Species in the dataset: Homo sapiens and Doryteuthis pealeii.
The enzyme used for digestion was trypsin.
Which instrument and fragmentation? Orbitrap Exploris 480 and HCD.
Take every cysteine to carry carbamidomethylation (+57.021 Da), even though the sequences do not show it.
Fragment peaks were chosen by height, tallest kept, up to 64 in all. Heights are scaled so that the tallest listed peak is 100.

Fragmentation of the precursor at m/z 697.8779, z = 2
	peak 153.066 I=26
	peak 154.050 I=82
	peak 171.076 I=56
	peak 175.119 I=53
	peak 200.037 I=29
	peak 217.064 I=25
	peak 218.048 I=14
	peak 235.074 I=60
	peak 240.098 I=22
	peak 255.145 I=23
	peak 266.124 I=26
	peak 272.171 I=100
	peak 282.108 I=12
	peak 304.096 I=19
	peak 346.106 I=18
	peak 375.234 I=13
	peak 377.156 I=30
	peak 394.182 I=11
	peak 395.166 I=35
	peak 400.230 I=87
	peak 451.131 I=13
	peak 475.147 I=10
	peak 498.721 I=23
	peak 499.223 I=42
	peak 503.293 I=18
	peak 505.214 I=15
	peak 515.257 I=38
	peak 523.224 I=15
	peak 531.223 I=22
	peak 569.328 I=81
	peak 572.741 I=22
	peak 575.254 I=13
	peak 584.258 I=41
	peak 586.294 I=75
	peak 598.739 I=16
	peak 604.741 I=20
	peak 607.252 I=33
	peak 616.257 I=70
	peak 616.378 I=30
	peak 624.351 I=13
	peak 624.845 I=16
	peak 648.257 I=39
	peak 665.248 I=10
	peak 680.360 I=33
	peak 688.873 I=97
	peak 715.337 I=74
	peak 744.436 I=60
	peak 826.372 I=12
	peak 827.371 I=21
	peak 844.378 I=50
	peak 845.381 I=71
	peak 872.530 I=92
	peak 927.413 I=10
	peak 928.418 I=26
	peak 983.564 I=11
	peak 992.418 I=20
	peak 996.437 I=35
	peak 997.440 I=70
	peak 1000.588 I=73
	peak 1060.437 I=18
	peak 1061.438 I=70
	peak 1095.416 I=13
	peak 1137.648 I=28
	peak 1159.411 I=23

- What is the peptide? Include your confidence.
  {"EQHQKQLQSLR": 0.99}

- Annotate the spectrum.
  175.119: y1
375.234: y3
503.293: y4
616.378: y5
744.436: y6
872.530: y7
1000.588: y8
1137.648: y9
569.328: y9++
395.166: b3
523.224: b4
983.564: y8-NH3
624.351: y10-H2O++
624.845: y10-NH3++
240.098: b2-H2O
377.156: b3-H2O
505.214: b4-H2O
688.873: precursor-H2O++
394.182: int QHQ

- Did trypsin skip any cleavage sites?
  1 altogether: after K5.

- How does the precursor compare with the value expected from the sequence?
  Taking 697.8786 as the calculated m/z, the error equals -1.0 ppm.

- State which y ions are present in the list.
  y1, y3, y4, y5, y6, y7, y8 and y9.

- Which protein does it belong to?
  Kinesin heavy chain (P21613, Doryteuthis pealeii), residues 708 to 718.